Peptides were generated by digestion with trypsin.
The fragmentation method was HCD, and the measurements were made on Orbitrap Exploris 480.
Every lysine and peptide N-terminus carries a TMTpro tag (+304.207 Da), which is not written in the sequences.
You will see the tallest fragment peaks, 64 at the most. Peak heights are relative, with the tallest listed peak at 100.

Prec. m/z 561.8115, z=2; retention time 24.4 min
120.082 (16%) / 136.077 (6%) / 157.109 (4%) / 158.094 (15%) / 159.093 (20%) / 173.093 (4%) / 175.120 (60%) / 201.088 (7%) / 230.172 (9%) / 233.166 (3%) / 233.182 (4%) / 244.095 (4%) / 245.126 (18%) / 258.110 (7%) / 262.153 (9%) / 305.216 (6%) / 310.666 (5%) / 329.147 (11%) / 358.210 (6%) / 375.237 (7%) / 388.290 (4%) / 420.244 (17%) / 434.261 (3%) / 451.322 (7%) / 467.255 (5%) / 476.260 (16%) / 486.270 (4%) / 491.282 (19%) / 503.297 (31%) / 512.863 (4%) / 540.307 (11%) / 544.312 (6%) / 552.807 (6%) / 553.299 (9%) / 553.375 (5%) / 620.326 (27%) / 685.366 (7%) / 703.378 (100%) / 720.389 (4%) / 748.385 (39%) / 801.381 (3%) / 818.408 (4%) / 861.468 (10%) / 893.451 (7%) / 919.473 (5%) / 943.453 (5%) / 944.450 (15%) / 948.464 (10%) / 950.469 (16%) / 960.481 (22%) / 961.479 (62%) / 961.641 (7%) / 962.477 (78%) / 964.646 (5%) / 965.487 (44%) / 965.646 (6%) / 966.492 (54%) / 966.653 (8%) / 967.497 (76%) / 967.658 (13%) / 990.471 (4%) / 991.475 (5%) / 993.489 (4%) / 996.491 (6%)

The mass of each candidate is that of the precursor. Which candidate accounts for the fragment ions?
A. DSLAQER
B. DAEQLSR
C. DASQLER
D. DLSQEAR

Answer: B
The matched b and y ions number 3 for A, 10 for B, 4 for C and 3 for D.

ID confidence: very strong
Annotated peaks: 157.109 = y1-H2O; 158.094 = y1-NH3; 175.120 = y1; 245.126 = y2-NH3; 262.153 = y2; 305.216 = tag ion; 329.147 = internal-AEQ; 358.210 = y3-NH3; 375.237 = y3; 420.244 = b1; 486.270 = y4-NH3; 491.282 = b2; 503.297 = y4; 552.807 = prec-H2O 2+; 553.299 = prec-NH3 2+; 620.326 = b3; 685.366 = y6-H2O; 703.378 = y6; 720.389 = a4; 748.385 = b4; 861.468 = b5